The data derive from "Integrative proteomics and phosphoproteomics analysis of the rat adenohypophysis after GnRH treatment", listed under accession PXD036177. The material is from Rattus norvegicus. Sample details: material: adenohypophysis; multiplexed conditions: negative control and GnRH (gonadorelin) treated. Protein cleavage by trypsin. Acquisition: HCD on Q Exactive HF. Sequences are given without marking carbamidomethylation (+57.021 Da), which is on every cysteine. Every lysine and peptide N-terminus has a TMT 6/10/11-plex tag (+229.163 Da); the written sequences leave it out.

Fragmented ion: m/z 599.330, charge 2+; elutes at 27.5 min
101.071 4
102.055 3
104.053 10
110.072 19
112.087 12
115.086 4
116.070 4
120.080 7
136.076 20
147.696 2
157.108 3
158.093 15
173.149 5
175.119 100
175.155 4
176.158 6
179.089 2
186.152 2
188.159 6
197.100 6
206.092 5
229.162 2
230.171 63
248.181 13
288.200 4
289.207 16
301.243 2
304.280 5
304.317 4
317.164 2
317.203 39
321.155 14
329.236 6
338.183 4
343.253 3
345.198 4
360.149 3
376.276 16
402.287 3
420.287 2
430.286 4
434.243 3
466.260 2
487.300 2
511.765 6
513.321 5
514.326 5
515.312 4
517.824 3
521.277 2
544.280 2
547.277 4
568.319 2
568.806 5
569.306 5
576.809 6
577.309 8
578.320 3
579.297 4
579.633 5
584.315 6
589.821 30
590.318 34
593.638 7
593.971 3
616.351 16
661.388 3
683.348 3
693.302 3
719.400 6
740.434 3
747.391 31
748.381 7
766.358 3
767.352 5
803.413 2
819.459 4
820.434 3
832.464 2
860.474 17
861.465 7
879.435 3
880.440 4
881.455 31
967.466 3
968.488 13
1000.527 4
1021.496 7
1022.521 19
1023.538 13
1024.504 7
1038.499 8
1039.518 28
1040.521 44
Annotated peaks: 175.119 y1 +R, 338.183 y2 +Y, 683.348 y5 +TMI, 881.455 y7 +PT, 317.203 b1 +S, 616.351 b4 +PTT, 747.391 b5 +M, 860.474 b6 +I, 1023.538 b7 +Y, 157.108 y1-H2O, 158.093 y1-NH3, 321.155 y2-NH3, 434.243 y3-NH3, 289.207 a1, 719.400 a5, 590.318 precursor-H2O^2+, 544.280 int. PTTMI, 104.053 M immonium, 112.087 R-NH3 immonium, 136.076 Y immonium, 230.171 cleaved tag
Proposed peptides:
  SPTTMIYR (secure, 98%)
Chemical formula: C50[13C]4H89N12[15N]O15S
Calculated monoisotopic mass: 1196.6426 Da
Share of listed intensity explained: 50%
Backbone bonds with an ion: 6 of 7
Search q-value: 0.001